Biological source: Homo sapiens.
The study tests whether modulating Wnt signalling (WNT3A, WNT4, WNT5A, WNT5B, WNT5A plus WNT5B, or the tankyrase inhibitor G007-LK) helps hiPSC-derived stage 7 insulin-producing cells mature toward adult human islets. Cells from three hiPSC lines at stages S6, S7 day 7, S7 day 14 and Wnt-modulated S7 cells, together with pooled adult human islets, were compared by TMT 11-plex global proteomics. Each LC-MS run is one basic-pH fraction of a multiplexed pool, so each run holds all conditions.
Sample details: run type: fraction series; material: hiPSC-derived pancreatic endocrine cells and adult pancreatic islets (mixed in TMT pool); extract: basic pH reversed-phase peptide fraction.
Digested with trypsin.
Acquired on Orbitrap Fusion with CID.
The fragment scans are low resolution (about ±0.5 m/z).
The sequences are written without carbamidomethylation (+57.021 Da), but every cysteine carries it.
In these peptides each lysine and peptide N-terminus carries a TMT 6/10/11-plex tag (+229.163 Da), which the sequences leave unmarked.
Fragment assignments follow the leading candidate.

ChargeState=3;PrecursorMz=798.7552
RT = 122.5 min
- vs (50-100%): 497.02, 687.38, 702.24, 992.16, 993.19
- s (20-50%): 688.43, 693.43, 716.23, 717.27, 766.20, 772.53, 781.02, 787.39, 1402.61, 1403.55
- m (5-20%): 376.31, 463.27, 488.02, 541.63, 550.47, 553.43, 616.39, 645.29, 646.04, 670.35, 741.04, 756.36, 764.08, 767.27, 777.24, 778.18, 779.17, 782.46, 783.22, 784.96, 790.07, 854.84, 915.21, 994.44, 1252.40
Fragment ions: {"376.31": "y1", "463.27": "y2", "497.02": "y7^2", "550.47": "b9-H2O^2", "553.43": "y8^2", "616.39": "b4", "645.29": "b11^2", "687.38": "b5", "688.43": "b5+i", "702.24": "b12^2", "756.36": "a6", "766.20": "y5", "767.27": "y5+i", "854.84": "y14^2", "915.21": "b7", "992.16": "y7", "993.19": "y7+i", "1402.61": "b12", "1403.55": "b12+i"}
Leading candidate: VSLSAPMTTN(+0.98)GLPESTDSK
Conf.: 0.90
Alternatives: none in contention
Mods: deamidation on N10
Calculated mass: 2393.2402 Da
Cleavages seen: 8 of 18
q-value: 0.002
Source protein: Serine/threonine-protein phosphatase 4 regulatory subunit 2 (PPP4R2, Q9NY27)
Taxon: Homo sapiens
Order not shown by the fragments: V1-S4, P6-M7, T8-G11, P13-E14, S15-D17